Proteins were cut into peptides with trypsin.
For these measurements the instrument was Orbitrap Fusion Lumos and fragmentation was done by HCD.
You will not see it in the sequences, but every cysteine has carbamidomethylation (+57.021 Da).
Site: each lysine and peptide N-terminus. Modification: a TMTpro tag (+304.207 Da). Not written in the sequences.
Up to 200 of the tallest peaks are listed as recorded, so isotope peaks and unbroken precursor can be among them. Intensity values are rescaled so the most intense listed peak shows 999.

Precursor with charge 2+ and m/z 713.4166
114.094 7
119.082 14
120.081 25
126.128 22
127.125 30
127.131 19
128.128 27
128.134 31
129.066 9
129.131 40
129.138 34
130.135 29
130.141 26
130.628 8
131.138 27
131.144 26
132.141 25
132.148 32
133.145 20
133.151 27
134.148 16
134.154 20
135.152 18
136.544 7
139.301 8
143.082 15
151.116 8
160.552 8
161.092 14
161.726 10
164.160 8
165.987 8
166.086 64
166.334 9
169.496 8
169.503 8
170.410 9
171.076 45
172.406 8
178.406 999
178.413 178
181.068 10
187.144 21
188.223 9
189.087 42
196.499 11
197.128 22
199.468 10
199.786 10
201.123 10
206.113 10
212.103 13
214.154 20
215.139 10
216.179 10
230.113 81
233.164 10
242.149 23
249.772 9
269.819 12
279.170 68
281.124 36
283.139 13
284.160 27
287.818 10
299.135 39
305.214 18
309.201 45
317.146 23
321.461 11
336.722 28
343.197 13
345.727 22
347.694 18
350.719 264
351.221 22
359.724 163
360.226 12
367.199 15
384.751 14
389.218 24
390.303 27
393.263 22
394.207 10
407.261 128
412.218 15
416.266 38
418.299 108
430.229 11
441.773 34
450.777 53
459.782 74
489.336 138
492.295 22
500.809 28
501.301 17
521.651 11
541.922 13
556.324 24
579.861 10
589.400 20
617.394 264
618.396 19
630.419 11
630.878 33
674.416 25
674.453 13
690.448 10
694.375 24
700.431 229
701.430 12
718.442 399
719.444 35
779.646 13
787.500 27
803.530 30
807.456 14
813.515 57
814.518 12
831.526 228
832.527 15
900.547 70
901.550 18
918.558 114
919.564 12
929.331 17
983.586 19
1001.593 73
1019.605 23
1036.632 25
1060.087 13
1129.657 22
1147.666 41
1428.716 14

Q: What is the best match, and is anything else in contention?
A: LAQTLSTQLF
Probability: 0.99

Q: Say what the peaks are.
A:
y1: 166.086
y2: 279.170
b1: 418.299
b2: 489.336
b3: 617.394
b4: 718.442
b5: 831.526
b6: 918.558
b7: 1019.605
b8: 1147.666
y3-H2O: 389.218
b4-H2O: 700.431
b5-H2O: 813.515
b6-H2O: 900.547
b7-H2O: 1001.593
b8-H2O: 1129.657
a1: 390.303
a3: 589.400
a4: 690.448
a5: 803.530
int. STQ-H2O: 299.135
int. STQ: 317.146
int. QTL: 343.197
int. QTLS: 430.229
immonium F: 120.081
tag ion: 305.214
reporter ion: 126.128
reporter ion: 127.125
reporter ion: 127.131
reporter ion: 128.128
reporter ion: 128.134
reporter ion: 129.131
reporter ion: 129.138
reporter ion: 130.135
reporter ion: 130.141
reporter ion: 131.138
reporter ion: 131.144
reporter ion: 132.141
reporter ion: 132.148
reporter ion: 133.145
reporter ion: 133.151
reporter ion: 134.148
reporter ion: 134.154
reporter ion: 135.152
b3 iso1: 618.396
b4-H2O iso1: 701.430
b4 iso1: 719.444
b5-H2O iso1: 814.518
b5 iso1: 832.527
b6-H2O iso1: 901.550
b6 iso1: 919.564

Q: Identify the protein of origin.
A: Arfaptin-1 (ARFIP1, P53367), residues 178 to 187.